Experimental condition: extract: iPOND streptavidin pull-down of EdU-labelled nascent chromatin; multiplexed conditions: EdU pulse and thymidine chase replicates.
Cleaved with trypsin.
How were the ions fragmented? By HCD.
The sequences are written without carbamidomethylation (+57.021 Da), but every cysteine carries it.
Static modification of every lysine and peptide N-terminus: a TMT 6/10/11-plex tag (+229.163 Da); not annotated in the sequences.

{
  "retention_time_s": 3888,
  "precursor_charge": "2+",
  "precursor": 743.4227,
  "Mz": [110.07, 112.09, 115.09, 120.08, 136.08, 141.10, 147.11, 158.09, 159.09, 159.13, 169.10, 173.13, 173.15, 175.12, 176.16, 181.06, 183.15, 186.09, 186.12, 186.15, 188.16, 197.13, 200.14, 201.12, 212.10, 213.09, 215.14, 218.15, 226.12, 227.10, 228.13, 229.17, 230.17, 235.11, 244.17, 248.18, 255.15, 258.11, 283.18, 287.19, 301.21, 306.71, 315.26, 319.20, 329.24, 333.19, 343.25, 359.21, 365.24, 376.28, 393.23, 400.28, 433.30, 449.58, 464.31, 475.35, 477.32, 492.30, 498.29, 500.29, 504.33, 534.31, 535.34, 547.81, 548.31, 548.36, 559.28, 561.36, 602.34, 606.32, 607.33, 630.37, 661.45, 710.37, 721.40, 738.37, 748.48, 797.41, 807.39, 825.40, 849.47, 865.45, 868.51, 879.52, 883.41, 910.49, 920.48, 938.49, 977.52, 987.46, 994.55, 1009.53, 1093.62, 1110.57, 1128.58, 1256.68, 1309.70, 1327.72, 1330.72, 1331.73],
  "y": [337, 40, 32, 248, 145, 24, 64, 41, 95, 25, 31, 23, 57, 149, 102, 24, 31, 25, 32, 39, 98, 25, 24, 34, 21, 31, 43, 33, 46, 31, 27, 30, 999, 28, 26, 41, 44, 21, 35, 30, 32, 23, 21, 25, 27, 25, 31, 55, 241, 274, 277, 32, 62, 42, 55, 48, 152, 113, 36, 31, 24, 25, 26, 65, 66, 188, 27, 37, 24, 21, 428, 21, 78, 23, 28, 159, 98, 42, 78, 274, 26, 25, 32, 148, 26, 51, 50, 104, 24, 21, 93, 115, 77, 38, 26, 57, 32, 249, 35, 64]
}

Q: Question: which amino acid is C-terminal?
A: Lysine, written K.

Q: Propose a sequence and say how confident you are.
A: {"YVDMSIATK": "99%"}

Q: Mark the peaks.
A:
136.08,imm(Y)
173.13,SI-CO internal
201.12,SI internal
230.17,cleaved tag
365.24,a1
376.28,y1
393.23,b1
464.31,a2
477.32,y2
492.30,b2
548.36,y3
607.33,b3
661.45,y4
710.37,a4
738.37,b4
748.48,y5
797.41,a5
807.39,b5-H2O
825.40,b5
879.52,y6
910.49,a6
920.48,b6-H2O
938.49,b6
977.52,y7-NH3
994.55,y7
1009.53,b7
1093.62,y8
1110.57,b8

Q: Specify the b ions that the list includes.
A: b1, b2, b3, b4, b5, b6, b7 and b8.